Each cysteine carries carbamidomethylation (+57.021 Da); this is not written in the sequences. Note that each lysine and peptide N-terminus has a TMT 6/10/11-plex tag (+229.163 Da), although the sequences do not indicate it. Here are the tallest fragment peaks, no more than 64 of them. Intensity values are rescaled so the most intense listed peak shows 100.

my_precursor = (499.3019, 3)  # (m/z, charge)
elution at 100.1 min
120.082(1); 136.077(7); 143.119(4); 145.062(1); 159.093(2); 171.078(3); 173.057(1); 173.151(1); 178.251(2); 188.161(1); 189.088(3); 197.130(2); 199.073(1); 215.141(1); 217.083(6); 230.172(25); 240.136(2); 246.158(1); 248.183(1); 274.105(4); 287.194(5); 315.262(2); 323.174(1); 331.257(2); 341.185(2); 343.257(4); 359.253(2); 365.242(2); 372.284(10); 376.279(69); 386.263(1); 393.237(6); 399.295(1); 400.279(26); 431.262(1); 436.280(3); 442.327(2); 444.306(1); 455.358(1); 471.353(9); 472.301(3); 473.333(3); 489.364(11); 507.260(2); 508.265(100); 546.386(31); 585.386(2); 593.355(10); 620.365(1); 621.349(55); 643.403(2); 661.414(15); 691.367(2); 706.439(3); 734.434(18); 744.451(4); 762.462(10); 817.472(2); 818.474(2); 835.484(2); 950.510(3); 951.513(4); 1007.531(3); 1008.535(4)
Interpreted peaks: b2 (508.265), y1 (376.279), b3 (621.349), y3 (546.386), cleaved tag (230.172), b4 (734.434), y4 (661.414), y2 (489.364), a3 (593.355), y5 (762.462), y2-18 (471.353), immonium Y (136.077), internal TD (217.083), b1 (393.237), internal TDG (274.105), b6 iso1 (951.513), y5-18 (744.451), a4 (706.439), b6 (950.510), b7 (1007.531), internal TD-28 (189.088), y4-18 (643.403), internal LT-18 (197.130), a1 (365.242), b5-18 iso1 (818.474), b5-18 (817.472), b5 (835.484), y1-17 (359.253), internal TD-18 (199.073), internal DG (173.057), internal DG-28 (145.062), internal LT (215.141)
Putative IDs:
  YDILTDGLK 99%
Modifications: only the fixed ones; Chemical formula: C63[13C]8H116N12[15N]2O20; Error: +9.3 ppm; Backbone bonds with an ion: 8 of 8; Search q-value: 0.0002; Protein match: DegT/DnrJ/EryC1/StrS aminotransferase (Dhaf_1037, B8FZM3); Residues: 233-241; Stretches of unproven order: none

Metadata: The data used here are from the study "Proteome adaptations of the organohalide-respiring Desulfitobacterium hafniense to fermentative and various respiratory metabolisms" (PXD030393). Material from Desulfitobacterium hafniense DCB-2 was analysed. Recorded for this sample: strain: DCB-2; material: cells; extract: OFF-Gel peptide fraction; fraction: 01. Peptides were produced with trypsin as the protease. The mass spectrometer used was Orbitrap Fusion Lumos, with HCD as the fragmentation method.